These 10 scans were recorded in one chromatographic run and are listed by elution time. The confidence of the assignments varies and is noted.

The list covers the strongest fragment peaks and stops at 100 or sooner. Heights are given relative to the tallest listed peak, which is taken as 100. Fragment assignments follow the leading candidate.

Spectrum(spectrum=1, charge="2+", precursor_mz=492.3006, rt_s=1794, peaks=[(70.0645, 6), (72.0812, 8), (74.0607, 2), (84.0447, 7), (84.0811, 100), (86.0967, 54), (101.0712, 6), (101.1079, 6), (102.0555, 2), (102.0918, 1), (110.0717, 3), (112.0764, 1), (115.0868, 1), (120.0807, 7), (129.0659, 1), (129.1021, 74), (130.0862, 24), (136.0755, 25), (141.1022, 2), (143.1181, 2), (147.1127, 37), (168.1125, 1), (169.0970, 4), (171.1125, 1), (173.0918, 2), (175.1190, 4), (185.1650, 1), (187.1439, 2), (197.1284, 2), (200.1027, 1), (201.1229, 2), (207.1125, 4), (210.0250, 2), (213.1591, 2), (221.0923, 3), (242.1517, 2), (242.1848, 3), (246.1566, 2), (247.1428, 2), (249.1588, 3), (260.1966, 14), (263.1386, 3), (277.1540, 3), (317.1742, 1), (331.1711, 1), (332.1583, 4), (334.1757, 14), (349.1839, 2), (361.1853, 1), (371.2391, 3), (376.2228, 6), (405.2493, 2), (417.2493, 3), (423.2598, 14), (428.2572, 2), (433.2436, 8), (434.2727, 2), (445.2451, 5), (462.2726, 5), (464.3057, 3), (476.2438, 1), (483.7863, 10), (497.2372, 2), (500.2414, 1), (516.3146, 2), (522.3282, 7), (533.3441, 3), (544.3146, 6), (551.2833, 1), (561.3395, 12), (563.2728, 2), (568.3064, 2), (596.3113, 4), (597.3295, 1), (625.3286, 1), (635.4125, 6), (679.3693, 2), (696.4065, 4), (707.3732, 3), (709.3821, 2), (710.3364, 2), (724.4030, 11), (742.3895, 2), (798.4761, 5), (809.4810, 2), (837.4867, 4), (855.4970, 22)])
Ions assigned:
72.0812 → imm(V)
84.0811 → imm(K-17)
86.0967 → imm(L/I)
101.1079 → a1
129.1021 → y1-18
130.0862 → y1-17
136.0755 → imm(Y)
147.1127 → y1
168.1125 → b2-18
169.0970 → b2-17
185.1650 → internal-LV-28
213.1591 → internal-LV
221.0923 → internal-GY
242.1848 → y2-18
249.1588 → internal-YL-28
260.1966 → y2
263.1386 → internal-VY
277.1540 → internal-YL
332.1583 → b3-17
334.1757 → internal-GYL
349.1839 → b3
376.2228 → internal-YLV
405.2493 → y3-18
423.2598 → y3
433.2436 → internal-GYLV
434.2727 → a4
445.2451 → b4-17
462.2726 → b4
483.7863 → precursor-17^2+
522.3282 → y4
533.3441 → a5
544.3146 → b5-17
561.3395 → b5
635.4125 → y5
696.4065 → a6
707.3732 → b6-17
724.4030 → b6
798.4761 → y6
837.4867 → b7
855.4970 → y7
Candidate: KGYLVYLK (confidence 0.99)
Molecular formula: C49H78N10O11 | Source protein: Translationally-controlled tumor protein homolog (SMACR_08885, A0A8S9A393) | Location: 82-89

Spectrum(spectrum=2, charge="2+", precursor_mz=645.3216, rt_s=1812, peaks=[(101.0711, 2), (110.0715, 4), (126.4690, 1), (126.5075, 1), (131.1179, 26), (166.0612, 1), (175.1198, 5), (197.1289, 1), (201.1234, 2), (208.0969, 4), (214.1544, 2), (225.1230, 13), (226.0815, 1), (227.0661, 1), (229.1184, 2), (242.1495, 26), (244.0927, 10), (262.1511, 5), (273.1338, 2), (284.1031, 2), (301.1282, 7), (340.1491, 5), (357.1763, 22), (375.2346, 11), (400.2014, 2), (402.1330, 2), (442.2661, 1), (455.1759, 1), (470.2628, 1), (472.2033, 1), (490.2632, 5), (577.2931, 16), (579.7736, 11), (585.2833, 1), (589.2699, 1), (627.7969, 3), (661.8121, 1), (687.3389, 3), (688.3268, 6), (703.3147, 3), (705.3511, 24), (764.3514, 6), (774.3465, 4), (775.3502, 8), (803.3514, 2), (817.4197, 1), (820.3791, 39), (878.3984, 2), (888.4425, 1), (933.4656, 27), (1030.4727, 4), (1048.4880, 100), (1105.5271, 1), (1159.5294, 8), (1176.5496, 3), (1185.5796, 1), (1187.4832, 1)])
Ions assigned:
101.0711 → imm(Q)
175.1198 → y1
201.1234 → internal-LS
214.1544 → a2
225.1230 → b2-17
229.1184 → internal-DL
242.1495 → b2
244.0927 → internal-QD
262.1511 → y2
340.1491 → b3-17
357.1763 → b3
375.2346 → y3
442.2661 → a4
470.2628 → b4
472.2033 → internal-QDLD
490.2632 → y4
577.2931 → y5
579.7736 → y10-18^2+
585.2833 → b5
687.3389 → y6-18
688.3268 → y6-17
705.3511 → y6
803.3514 → y7-17
820.3791 → y7
933.4656 → y8
1030.4727 → y9-18
1048.4880 → y9
1159.5294 → y10-17
1176.5496 → y10
Candidate: LQDLDQSDLSR (confidence 0.99)
Molecular formula: C52H88N16O22 | Source protein: Adenylate cyclase (sac1, A0A8S8ZWQ3) | Location: 960-970

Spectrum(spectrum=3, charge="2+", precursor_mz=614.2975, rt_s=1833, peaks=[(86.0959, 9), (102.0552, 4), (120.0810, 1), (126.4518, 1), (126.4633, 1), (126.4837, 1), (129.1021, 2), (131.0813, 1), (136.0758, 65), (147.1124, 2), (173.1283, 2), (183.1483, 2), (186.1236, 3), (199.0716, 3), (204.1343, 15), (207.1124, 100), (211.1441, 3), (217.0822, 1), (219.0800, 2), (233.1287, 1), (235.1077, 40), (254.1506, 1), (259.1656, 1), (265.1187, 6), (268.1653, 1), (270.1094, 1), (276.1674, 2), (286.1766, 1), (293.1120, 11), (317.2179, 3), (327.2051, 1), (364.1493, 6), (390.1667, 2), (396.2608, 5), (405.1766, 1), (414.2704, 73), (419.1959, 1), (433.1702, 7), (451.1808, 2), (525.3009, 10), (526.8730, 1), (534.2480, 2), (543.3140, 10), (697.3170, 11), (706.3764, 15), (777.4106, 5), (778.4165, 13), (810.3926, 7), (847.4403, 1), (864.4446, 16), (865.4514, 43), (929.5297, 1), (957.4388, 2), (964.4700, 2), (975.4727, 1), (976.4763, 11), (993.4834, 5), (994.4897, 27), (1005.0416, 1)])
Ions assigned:
86.0959 → imm(L/I)
102.0552 → imm(E)
129.1021 → y1-18
136.0758 → imm(Y)
147.1124 → y1
183.1483 → internal-PL-28
186.1236 → y2-18
199.0716 → internal-ES-18
204.1343 → y2
207.1124 → a2
211.1441 → internal-PL
217.0822 → internal-ES
235.1077 → b2
265.1187 → internal-YE-28
268.1653 → internal-PLG
293.1120 → internal-YE
317.2179 → y3
364.1493 → b3
390.1667 → internal-YEP
396.2608 → y4-18
414.2704 → y4
433.1702 → b4-18
451.1808 → b4
525.3009 → y5-18
543.3140 → y5
706.3764 → y6
777.4106 → y7
864.4446 → y8
975.4727 → y9-18
993.4834 → y9
Candidate: AYESAYEPLGK (confidence 0.99)
Molecular formula: C56H82N12O19 | Source protein: 6-phosphofructo-2-kinase domain-containing protein (SMACR_02421, A0A8S8ZI60) | Location: 381-391
Further peaks fit a co-eluting peptide: ISAM(+15.99)IYEETR, charge 2, m/z 614.80; its peaks: y2 276.1674, b4 419.1959, y4 534.2480, y5 697.3170, y6 810.3926, y7 957.4388

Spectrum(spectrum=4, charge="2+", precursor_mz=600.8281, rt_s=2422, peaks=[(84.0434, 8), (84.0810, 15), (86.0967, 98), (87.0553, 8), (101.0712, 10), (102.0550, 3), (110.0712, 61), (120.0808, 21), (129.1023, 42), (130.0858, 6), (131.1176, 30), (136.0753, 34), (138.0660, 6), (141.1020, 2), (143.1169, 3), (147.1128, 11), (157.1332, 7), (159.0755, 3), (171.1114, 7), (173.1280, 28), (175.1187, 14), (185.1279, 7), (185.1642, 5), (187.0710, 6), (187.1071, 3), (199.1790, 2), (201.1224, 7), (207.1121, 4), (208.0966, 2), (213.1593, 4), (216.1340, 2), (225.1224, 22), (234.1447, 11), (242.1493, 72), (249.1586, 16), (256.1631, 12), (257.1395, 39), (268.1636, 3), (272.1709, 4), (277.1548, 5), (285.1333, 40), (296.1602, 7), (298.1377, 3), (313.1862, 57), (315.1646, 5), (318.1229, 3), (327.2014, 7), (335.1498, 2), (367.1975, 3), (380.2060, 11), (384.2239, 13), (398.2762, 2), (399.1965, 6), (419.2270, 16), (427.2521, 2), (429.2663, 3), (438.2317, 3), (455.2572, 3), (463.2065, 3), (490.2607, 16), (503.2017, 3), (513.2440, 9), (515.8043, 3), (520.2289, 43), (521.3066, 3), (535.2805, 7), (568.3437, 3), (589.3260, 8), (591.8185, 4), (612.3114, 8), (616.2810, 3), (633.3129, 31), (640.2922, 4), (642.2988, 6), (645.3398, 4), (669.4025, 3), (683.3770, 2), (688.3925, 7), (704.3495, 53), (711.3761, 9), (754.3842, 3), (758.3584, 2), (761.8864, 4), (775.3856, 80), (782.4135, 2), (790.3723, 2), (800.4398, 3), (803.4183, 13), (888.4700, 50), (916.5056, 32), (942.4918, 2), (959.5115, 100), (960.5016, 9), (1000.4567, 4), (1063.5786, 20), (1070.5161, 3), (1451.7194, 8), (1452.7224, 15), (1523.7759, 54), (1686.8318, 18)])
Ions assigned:
84.0434 → imm(Q-17)
86.0967 → imm(L/I)
101.0712 → imm(Q)
143.1169 → internal-IG-28
157.1332 → internal-AL-28
171.1114 → internal-IG
175.1187 → y1
185.1279 → internal-AL
225.1224 → b2-17
242.1493 → b2
256.1631 → internal-ALA
296.1602 → b3-17
313.1862 → b3
318.1229 → y2-17
327.2014 → internal-ALAA
335.1498 → y2
384.2239 → internal-QALA
463.2065 → y3
503.2017 → y4-17
520.2289 → y4
568.3437 → b6
591.8185 → precursor-18^2+
616.2810 → y5-17
633.3129 → y5
704.3495 → y6
758.3584 → y7-17
775.3856 → y7
888.4700 → y8
959.5115 → y9
Candidate: LQALAAIGQC(+57.02)R (confidence 0.99)
Molecular formula: C50H89N17O15S | Source protein: PUA domain-containing protein (SMACR_08095, A0A8S8ZPH1) | Location: 90-100

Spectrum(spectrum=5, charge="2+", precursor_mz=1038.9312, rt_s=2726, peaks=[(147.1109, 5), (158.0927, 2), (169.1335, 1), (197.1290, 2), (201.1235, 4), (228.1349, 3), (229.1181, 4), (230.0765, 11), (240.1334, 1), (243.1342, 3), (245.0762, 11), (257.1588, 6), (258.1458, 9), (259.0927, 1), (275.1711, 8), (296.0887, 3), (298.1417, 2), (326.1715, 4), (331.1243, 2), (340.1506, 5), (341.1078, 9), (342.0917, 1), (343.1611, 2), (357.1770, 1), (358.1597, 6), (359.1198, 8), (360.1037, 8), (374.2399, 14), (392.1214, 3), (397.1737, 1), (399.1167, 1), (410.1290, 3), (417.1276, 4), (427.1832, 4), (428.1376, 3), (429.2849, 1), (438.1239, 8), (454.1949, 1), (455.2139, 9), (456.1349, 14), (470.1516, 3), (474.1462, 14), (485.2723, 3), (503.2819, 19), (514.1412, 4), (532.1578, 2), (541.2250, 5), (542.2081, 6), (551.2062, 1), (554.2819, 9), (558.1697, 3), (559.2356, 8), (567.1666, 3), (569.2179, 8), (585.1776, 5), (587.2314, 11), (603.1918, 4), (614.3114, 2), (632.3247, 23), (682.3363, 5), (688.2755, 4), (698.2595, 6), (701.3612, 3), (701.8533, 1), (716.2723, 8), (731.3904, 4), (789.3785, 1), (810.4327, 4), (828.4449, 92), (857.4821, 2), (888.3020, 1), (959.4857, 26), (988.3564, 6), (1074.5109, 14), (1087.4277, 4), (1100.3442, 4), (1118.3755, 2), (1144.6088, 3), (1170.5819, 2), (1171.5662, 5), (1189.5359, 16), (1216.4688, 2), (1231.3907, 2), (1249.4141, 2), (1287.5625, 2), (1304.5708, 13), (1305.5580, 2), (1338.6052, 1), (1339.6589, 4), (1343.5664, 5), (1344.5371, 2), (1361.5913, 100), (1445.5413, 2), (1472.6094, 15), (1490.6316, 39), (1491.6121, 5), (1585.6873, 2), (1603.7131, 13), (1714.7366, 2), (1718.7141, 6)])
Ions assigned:
147.1109 → y1
169.1335 → internal-PV-28
197.1290 → internal-PV
201.1235 → internal-DL-28
228.1349 → internal-VQ
229.1181 → internal-DL
230.0765 → b3
243.1342 → internal-LE
245.0762 → internal-DE
257.1588 → y2-18
258.1458 → y2-17
259.0927 → internal-EE
275.1711 → y2
326.1715 → internal-PVE
331.1243 → a4
340.1506 → internal-EDL-18
341.1078 → b4-18
342.0917 → internal-DED-18
357.1770 → internal-EVQ
358.1597 → internal-EDL
359.1198 → b4
360.1037 → internal-DED
374.2399 → y3
417.1276 → internal-GDED
455.2139 → internal-PVEE
456.1349 → b5-18
474.1462 → b5
485.2723 → y4-18
503.2819 → y4
554.2819 → internal-PVEEV
559.2356 → a6
569.2179 → b6-18
587.2314 → b6
614.3114 → y5-18
632.3247 → y5
682.3363 → internal-PVEEVQ
688.2755 → a7
698.2595 → b7-18
716.2723 → b7
731.3904 → y6
810.4327 → y7-18
828.4449 → y7
959.4857 → y8
1074.5109 → y9
1118.3755 → b11
1189.5359 → y10
1249.4141 → b12
1304.5708 → y11
1343.5664 → y12-18
1361.5913 → y12
1445.5413 → b14
1472.6094 → y13-18
1490.6316 → y13
1603.7131 → y14
Candidate: GGDEDLEGDDDMPVEEVQK (confidence 0.99)
Molecular formula: C83H129N21O39S | Source protein: RWD domain-containing protein (SMACR_04245, A0A8S8ZSG6) | Location: 206-224

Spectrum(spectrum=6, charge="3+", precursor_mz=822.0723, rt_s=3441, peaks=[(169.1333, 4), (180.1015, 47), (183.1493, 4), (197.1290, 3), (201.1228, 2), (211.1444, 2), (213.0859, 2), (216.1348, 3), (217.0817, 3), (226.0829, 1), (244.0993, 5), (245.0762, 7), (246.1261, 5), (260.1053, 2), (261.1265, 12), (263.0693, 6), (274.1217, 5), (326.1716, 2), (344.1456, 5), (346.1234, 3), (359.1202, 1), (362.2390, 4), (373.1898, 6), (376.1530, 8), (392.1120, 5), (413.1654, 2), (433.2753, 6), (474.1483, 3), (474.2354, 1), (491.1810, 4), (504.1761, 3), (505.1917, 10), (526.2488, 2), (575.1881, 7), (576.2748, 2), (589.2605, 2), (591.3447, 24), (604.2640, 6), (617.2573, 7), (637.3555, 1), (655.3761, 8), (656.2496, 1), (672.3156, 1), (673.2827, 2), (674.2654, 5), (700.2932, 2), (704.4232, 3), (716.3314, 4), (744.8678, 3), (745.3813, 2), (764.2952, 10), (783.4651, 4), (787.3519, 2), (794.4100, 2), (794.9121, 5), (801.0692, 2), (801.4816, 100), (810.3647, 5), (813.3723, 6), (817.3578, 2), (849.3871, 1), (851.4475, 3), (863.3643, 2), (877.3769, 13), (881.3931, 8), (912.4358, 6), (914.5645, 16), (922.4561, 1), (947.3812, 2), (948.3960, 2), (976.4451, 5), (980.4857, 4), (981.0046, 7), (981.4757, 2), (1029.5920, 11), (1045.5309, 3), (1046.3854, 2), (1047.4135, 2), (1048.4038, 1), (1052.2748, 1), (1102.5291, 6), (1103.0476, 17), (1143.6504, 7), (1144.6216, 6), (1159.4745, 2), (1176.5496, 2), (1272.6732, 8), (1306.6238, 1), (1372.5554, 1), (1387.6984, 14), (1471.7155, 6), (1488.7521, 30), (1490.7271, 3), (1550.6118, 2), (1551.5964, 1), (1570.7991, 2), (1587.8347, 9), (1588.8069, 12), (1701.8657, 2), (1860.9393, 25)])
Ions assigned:
183.1493 → internal-LP-28
197.1290 → b2-64
201.1228 → internal-VT
211.1444 → internal-LP
216.1348 → internal-SK
217.0817 → internal-TD
245.0762 → internal-DE
246.1261 → internal-C(+57.02)I-28
260.1053 → internal-VC(+57.02)
261.1265 → b2
263.0693 → internal-M(+15.99)D
274.1217 → internal-C(+57.02)I
326.1716 → internal-DLP
344.1456 → internal-DEV
346.1234 → internal-TDE
359.1202 → internal-DEN
362.2390 → y3
373.1898 → internal-VC(+57.02)I
376.1530 → b3
392.1120 → internal-M(+15.99)DE
433.2753 → y4
474.1483 → internal-DEND
474.2354 → internal-C(+57.02)IVT
491.1810 → internal-M(+15.99)DEV
504.1761 → internal-DEVC(+57.02)
505.1917 → b4
591.3447 → y6
604.2640 → b5
700.2932 → b6-64
704.4232 → y7
764.2952 → b6
783.4651 → y8-18
794.4100 → y15^2+
801.4816 → y8
849.3871 → a7
877.3769 → b7
914.5645 → y9
922.4561 → y17-17^2+
976.4451 → b8
1029.5920 → y10
1102.5291 → y20^2+
1272.6732 → y12
1387.6984 → y13
1471.7155 → y14-17
1488.7521 → y14
1550.6118 → b13
1570.7991 → y15-17
1587.8347 → y15
1860.9393 → y17
Candidate: LM(+15.99)DEVC(+57.02)IVTDENDLPIGTASKK (confidence 0.99)
Molecular formula: C103H174N26O39S2 | Source protein: isopentenyl-diphosphate Delta-isomerase (SMACR_04800, A0A8S9A3L4) | Location: 42-63
Further peaks fit a co-eluting peptide: NEKDAEEDDIPDLVAGENFESK, charge 3, m/z 822.04; its peaks: y7 810.3647, y8 881.3931, b9 1046.3854, b10 1159.4745

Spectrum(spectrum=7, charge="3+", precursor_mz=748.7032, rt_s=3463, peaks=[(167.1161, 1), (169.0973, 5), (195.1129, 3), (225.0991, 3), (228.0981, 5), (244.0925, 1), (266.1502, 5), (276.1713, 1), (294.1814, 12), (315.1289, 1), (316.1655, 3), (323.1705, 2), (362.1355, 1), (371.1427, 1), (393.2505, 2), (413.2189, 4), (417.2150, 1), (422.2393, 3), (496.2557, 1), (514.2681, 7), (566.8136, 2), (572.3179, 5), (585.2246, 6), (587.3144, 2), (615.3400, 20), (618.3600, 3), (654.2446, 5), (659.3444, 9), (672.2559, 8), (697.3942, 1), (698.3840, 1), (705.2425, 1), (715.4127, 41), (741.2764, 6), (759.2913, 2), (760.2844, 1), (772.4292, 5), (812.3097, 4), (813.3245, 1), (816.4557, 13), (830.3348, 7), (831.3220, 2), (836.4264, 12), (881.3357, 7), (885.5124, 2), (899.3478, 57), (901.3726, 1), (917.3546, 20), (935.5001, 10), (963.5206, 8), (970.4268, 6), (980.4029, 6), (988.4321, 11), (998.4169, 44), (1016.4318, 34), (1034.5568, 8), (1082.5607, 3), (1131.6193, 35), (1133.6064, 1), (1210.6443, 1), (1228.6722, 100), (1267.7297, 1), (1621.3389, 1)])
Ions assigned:
167.1161 → internal-PP-28
169.0973 → internal-PA
195.1129 → internal-PP
225.0991 → b2
266.1502 → internal-PPA
276.1713 → y2-18
294.1814 → y2
316.1655 → internal-PAF
323.1705 → internal-PPQ
371.1427 → b8-18^2+
393.2505 → y3
413.2189 → internal-PPAF
417.2150 → internal-PAFT
422.2393 → internal-PPQV
514.2681 → internal-PPAFT
585.2246 → b6
618.3600 → y5
654.2446 → b7-18
672.2559 → b7
698.3840 → y6-17
715.4127 → y6
741.2764 → b8-18
759.2913 → b8
812.3097 → b9-18
816.4557 → y7
830.3348 → b9
899.3478 → b10-18
917.3546 → b10
963.5206 → y8
988.4321 → a11
998.4169 → b11-18
1016.4318 → b11
1034.5568 → y9
1131.6193 → y10
1210.6443 → y11-18
1228.6722 → y11
Candidate: HSDSGTSSASVPPAFTPPQVFK (confidence 0.99)
Molecular formula: C100H150N26O33 | Source protein: Dolichyl-diphosphooligosaccharide--protein glycosyltransferase subunit 1 (SMACR_05819, A0A8S8ZKJ2) | Location: 32-53

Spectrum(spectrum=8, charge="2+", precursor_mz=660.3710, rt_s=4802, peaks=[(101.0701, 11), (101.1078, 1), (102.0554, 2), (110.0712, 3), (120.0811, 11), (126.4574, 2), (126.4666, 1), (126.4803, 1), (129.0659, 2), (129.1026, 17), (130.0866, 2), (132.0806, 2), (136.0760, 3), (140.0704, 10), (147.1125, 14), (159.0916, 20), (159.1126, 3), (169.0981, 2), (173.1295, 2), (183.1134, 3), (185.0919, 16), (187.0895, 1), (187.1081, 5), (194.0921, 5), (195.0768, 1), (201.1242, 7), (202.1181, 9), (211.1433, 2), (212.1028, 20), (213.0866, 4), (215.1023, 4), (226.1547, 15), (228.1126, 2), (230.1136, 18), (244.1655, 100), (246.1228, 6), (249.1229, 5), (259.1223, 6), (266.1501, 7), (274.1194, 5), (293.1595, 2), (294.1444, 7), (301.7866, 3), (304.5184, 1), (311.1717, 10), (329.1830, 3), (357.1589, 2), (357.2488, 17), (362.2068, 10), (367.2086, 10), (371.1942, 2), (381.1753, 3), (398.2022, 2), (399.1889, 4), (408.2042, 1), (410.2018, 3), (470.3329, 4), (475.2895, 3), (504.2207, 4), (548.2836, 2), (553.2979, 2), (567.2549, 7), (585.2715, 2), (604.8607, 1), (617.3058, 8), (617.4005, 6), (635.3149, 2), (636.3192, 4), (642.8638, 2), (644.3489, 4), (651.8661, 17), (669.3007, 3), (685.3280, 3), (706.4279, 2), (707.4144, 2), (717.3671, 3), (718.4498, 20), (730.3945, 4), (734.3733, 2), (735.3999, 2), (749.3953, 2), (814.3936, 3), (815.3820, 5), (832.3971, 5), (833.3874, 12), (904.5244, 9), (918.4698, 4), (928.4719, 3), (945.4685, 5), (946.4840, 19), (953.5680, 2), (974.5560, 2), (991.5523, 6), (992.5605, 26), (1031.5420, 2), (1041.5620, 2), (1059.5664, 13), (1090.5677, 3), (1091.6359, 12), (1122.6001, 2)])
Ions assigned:
101.0701 → a1
101.1078 → imm(K)
120.0811 → imm(F)
129.1026 → y1-18
130.0866 → y1-17
147.1125 → y1
159.0916 → imm(W)
159.1126 → internal-VS-28
169.0981 → internal-VS-18
173.1295 → internal-TV-28
183.1134 → internal-TV-18
187.1081 → internal-VS
201.1242 → internal-TV
202.1181 → a2
211.1433 → internal-LP
212.1028 → b2-18
213.0866 → b2-17
226.1547 → y2-18
230.1136 → b2
244.1655 → y2
246.1228 → internal-SW-28
249.1229 → internal-TF
274.1194 → internal-SW
311.1717 → b3-18
329.1830 → b3
357.2488 → y3
362.2068 → internal-TFL
398.2022 → b4-18
399.1889 → b4-17
470.3329 → y4
475.2895 → internal-TFLL
548.2836 → internal-WTFL
585.2715 → b5-17
617.4005 → y5
685.3280 → b6-18
718.4498 → y6
832.3971 → b7-18
833.3874 → b7-17
904.5244 → y7
991.5523 → y8
Candidate: QTVSWTFLLPK (confidence 0.99)
Molecular formula: C64H98N14O16 | Source protein: ER membrane protein complex subunit 1 (SMACR_01299, A0A8S8ZUR7) | Location: 647-657

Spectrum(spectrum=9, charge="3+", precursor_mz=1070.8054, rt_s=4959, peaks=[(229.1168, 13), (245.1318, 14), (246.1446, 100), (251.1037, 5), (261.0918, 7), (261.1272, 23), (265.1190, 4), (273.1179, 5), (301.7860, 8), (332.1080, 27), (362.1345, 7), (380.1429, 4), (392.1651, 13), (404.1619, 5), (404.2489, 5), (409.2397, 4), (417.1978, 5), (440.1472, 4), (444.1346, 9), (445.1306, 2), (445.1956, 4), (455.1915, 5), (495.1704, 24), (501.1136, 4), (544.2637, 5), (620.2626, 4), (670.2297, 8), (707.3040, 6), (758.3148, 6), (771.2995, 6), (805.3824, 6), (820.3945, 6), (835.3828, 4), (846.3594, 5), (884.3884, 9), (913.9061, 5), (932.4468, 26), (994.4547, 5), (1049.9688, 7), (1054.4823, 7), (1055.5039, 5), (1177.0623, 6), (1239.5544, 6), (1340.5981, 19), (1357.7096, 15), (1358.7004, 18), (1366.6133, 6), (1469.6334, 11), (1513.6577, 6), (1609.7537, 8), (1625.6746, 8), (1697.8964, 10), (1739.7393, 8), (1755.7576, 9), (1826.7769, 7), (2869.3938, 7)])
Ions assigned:
229.1168 → y2-17
246.1446 → y2
261.1272 → b2
273.1179 → internal-SGQ
332.1080 → internal-SED
362.1345 → internal-YSE-18
380.1429 → internal-YSE
392.1651 → b3
404.1619 → internal-SGQM
445.1956 → internal-SEDI
495.1704 → internal-YSED
707.3040 → b6-64
771.2995 → b6
820.3945 → b7-64
835.3828 → y7-18
884.3884 → b7
1049.9688 → y18^2+
Candidate: IM(+15.99)MYSEILDYHNVEASGQMEYSEDIVQ (confidence 0.35) or IMM(+15.99)YSEILDYHNVEASGQMEYSEDIVQ (confidence 0.25) or none of these (confidence 0.40)

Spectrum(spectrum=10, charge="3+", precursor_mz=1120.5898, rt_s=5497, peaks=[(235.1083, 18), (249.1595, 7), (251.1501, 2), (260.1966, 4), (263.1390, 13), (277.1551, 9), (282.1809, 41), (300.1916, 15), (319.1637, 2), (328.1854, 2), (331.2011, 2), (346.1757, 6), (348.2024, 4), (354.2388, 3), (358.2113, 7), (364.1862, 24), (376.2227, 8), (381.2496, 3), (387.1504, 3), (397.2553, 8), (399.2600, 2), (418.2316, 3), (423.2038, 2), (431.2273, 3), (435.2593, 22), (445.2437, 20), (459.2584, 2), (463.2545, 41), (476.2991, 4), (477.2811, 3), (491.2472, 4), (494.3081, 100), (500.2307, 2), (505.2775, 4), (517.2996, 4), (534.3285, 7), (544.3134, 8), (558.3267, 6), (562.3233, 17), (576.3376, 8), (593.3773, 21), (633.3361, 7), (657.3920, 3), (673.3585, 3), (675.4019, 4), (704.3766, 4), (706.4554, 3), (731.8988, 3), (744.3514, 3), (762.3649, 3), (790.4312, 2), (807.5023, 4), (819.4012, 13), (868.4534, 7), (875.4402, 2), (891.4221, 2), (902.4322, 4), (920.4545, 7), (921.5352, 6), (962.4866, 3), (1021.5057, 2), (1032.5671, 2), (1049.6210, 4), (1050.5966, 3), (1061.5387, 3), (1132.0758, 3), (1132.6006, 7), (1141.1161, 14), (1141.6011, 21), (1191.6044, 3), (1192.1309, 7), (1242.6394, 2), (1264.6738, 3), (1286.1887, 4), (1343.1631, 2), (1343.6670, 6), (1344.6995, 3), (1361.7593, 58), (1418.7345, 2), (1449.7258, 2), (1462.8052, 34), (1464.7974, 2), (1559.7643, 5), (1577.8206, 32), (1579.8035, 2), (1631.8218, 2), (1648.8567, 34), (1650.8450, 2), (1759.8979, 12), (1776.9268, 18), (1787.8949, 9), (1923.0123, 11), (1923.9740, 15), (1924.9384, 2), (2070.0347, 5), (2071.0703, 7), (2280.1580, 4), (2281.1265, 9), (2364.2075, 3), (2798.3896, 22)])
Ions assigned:
249.1595 → internal-LY-28
251.1501 → internal-HL
260.1966 → y2
263.1390 → internal-YV
277.1551 → internal-LY
282.1809 → b3-18
300.1916 → b3
328.1854 → internal-VID
346.1757 → internal-SLY-18
348.2024 → internal-PHL
358.2113 → internal-PLF
364.1862 → internal-SLY
376.2227 → internal-LYV
397.2553 → y3
423.2038 → internal-FFQ
435.2593 → a4
445.2437 → b4-18
459.2584 → internal-TPLF
463.2545 → b4
476.2991 → y4-18
477.2811 → y4-17
491.2472 → internal-YVID
494.3081 → y4
505.2775 → internal-PLFF
534.3285 → a5
544.3134 → b5-18
562.3233 → b5
593.3773 → y5
633.3361 → internal-PLFFQ
657.3920 → b6-18
675.4019 → b6
704.3766 → internal-PLFFQA
706.4554 → y6
731.8988 → y13^2+
790.4312 → b7
807.5023 → y7
921.5352 → y8
962.4866 → y17^2+
1032.5671 → y9-17
1049.6210 → y9
1061.5387 → b10-18
1132.0758 → y20-18^2+
1132.6006 → y20-17^2+
1141.1161 → y20^2+
1191.6044 → y21^2+
1343.1631 → y24^2+
1343.6670 → y24^2+ iso1
1361.7593 → y12
1418.7345 → b13-18
1462.8052 → y13
1577.8206 → y14
1631.8218 → y15-17
1648.8567 → y15
1759.8979 → y16-17
1776.9268 → y16
1923.9740 → y17
2071.0703 → y18
2364.2075 → y21-18
2798.3896 → y25
Candidate: VSLYVIDSTTPLFFQADTPSQQNTIVPHLK (confidence 0.99)
Molecular formula: C154H239N37O47 | Source protein: Translation machinery-associated protein 20 (SMACR_03761, A0A8S8ZH57) | Location: 56-85

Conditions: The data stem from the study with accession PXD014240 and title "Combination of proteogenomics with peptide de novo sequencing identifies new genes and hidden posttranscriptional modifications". This sample is of Sordaria macrospora origin. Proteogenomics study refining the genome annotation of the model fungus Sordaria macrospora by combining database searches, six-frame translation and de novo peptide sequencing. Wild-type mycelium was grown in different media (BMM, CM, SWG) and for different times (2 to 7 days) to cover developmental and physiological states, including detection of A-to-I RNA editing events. Sample details: strain: R19027 (wild type); genotype: wild type; genome: PRJNA391581; material: mycelium; time: 7 days; medium: BMM liquid medium; method: trypsin digestion, pH 8. The proteins were cleaved with trypsin.